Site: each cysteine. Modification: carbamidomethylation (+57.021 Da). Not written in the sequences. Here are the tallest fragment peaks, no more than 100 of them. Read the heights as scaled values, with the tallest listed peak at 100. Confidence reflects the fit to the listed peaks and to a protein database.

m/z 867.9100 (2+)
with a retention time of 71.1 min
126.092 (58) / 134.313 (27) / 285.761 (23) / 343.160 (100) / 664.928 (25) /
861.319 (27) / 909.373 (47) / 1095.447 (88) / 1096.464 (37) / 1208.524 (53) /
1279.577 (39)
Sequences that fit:
#1 GDK[Acetyl]IAIWTTECENR	90%
Modified residues: acetylation on K3 | Elemental formula: C73H115N21O26S | Calculated monoisotopic mass: 1733.8043 Da | Share of listed intensity explained: 73% | Taxon: Mus musculus
Assigned peaks:
909.373 → y7
1095.447 → y8
1208.524 → y9
1279.577 → y10
343.160 → b3
126.092 → imm. K(ac)-17

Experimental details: Sample origin: Mus musculus. The sample: strain: 3T3-L1; material: differentiating adipocyte cells; extract: acetyl-lysine peptide immunoaffinity enrichment. The protease here was trypsin. Instrument used: Q Exactive HF.